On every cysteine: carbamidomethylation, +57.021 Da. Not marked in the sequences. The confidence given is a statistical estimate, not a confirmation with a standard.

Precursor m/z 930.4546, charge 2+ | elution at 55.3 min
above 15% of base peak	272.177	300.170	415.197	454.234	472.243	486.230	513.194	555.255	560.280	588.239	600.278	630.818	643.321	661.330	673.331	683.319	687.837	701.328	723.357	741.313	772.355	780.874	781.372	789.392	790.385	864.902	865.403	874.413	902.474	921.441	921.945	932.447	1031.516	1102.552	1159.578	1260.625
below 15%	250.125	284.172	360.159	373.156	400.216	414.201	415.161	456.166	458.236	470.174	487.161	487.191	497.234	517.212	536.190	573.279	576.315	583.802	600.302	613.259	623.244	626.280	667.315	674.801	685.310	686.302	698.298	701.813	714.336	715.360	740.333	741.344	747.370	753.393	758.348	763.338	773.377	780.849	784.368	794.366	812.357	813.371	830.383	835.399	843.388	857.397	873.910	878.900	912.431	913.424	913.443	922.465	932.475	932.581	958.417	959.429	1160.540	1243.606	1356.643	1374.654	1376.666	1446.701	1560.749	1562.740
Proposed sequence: LWDANTGAELQTFEHK (prob. 0.99)
Calculated mass: 1858.8850 Da | Precursor mass error: +5.2 ppm | Measured neutral mass: 1858.895 Da
Ions assigned:
mz,ion
284.172,y2
560.280,y4
661.330,y5
789.392,y6
902.474,y7
1031.516,y8
1102.552,y9
1159.578,y10
1260.625,y11
630.818,y11++
1374.654,y12
687.837,y12++
723.357,y13++
1560.749,y14
780.874,y14++
873.910,y15++
300.170,b2
415.197,b3
486.230,b4
600.278,b5
701.328,b6
758.348,b7
958.417,b9
857.397,b15++
643.321,y5-H2O
772.355,y6-NH3
1243.606,y11-NH3
1356.643,y12-H2O
864.902,y15-H2O++
865.403,y15-NH3++
683.319,b6-H2O
740.333,b7-H2O
741.313,b7-NH3
812.357,b8-NH3
272.177,a2
673.331,a6
921.441,precursor-H2O++
921.945,precursor-NH3++
472.243,internal-ELQT
487.191,internal-WDAN
781.372,y14++ isotope
874.413,y15++ isotope
959.429,b9 isotope

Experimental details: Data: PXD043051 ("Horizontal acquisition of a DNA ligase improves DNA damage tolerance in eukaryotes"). The specimen is from Adineta vaga. The sample: material: whole animal soluble protein extract. The enzyme used for digestion was trypsin. The mass spectrometer was timsTOF Pro.